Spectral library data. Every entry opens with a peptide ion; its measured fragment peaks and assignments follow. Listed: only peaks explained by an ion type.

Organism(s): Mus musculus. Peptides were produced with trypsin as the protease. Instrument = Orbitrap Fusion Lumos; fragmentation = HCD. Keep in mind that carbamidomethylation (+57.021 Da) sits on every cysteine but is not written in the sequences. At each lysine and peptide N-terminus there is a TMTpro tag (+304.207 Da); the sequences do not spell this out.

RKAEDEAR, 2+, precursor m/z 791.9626
783.449 = 100% "p-NH3++"
1208.725 = 54% "b5"
246.156 = 41% "y2"
375.199 = 40% "y3"
782.957 = 28% "p-H2O++"
1337.768 = 19% "b6"
175.119 = 18% "y1"
604.866 = 11% "b5++"
490.226 = 9% "y4"
1093.699 = 7% "b4"
1122.608 = 6% "y7"
1191.700 = 5% "b5-NH3"
1309.773 = 5% "a6"
704.903 = 4% "b7++"
461.316 = 4% "b1"
669.387 = 3% "b6++"
357.188 = 3% "y3-H2O"
1065.702 = 3% "a4"
690.306 = 3% "y6"
1320.740 = 2% "b6-NH3"
158.092 = 2% "y1-NH3"
229.130 = 2% "y2-NH3"
112.087 = 2% "imm R-NH3"
Estimated confidence: 99%

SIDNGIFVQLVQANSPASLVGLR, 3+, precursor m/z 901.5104
904.507 = 100% "b6"
791.423 = 86% "b5"
1013.574 = 55% "y10"
1051.572 = 54% "b7"
1212.669 = 44% "y12"
812.501 = 44% "y8"
1311.739 = 39% "y13"
120.081 = 36% "imm F"
1084.613 = 34% "y11"
1150.639 = 25% "b8"
899.532 = 25% "y9"
305.214 = 21% "cleaved tag"
1195.646 = 19% "y12-NH3"
1066.590 = 18% "y11-H2O"
345.224 = 17% "y3"
219.149 = 17% "internal-FV-CO"
228.135 = 16% "internal-VQ"
175.119 = 16% "y1"
876.516 = 15% "a6"
247.144 = 15% "internal-FV"
620.360 = 15% "b3"
1424.816 = 14% "y14"
341.219 = 13% "internal-VQL"
375.203 = 12% "internal-FVQ"
1278.693 = 9% "b9"
101.071 = 9% "imm Q"
1391.776 = 8% "b10"
996.557 = 8% "y10-NH3"
242.151 = 7% "internal-QL"
1023.582 = 7% "a7"
444.295 = 6% "y4"
Estimated confidence: 99%